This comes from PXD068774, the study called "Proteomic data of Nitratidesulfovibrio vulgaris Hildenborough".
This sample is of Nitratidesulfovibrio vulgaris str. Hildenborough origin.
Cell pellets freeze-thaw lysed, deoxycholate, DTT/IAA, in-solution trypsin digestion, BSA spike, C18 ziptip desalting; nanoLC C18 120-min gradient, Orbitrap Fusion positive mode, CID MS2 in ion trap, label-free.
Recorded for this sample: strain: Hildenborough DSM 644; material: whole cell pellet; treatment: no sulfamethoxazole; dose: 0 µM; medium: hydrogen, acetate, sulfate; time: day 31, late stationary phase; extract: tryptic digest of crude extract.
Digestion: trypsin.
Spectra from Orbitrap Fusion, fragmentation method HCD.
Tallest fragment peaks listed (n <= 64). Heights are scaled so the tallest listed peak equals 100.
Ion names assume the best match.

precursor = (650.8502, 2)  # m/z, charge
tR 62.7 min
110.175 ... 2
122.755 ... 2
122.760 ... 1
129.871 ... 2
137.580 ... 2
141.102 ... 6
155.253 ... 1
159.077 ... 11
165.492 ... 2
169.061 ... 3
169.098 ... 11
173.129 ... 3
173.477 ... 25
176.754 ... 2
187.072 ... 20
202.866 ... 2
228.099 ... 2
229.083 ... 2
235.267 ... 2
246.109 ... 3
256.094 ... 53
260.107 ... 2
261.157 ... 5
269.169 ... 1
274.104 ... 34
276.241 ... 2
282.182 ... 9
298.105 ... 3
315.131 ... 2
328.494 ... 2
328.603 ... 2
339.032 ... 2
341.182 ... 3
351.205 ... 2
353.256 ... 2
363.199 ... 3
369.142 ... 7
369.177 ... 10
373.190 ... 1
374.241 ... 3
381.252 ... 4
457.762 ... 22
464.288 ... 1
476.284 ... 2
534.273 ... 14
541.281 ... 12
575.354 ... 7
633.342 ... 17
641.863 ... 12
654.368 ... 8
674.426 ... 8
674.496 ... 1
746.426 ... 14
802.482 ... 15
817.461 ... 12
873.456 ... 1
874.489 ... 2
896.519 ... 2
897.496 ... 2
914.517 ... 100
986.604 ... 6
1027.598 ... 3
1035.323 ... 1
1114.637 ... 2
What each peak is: 914.517 [y8], 256.094 [b3-H2O], 274.104 [b3], 457.762 [y8²⁺], 187.072 [b2], 633.342 [y5], 746.426 [y6], 534.273 [y4], 541.281 [PAIVC[Carbamidomethyl] internal], 817.461 [y7], 159.077 [a2], 169.098 [PA internal], 369.177 [b4-H2O], 282.182 [LPA internal], 654.368 [PAIVC[Carbamidomethyl]I internal], 141.102 [PA-CO internal], 261.157 [y2], 381.252 [PAIV internal], 169.061 [b2-H2O], 1027.598 [y9], 374.241 [y3], 246.109 [a3], 1114.637 [y10], 260.107 [VC[Carbamidomethyl] internal], 897.496 [y8-NH3], 373.190 [IVC[Carbamidomethyl] internal]
Possible sequences:
* DASLPAIVC[Carbamidomethyl]INK 99%
Modified residues: carbamidomethylation on C9; Chemical formula: C56H97N15O18S; Theoretical neutral mass: 1299.6857 Da; Bond coverage: 9 of 11; Protein match: Elongation factor G (DVU_0881, Q72DP8); Location: 123-134; Taxon: Nitratidesulfovibrio vulgaris; Measured neutral mass: 1299.686 Da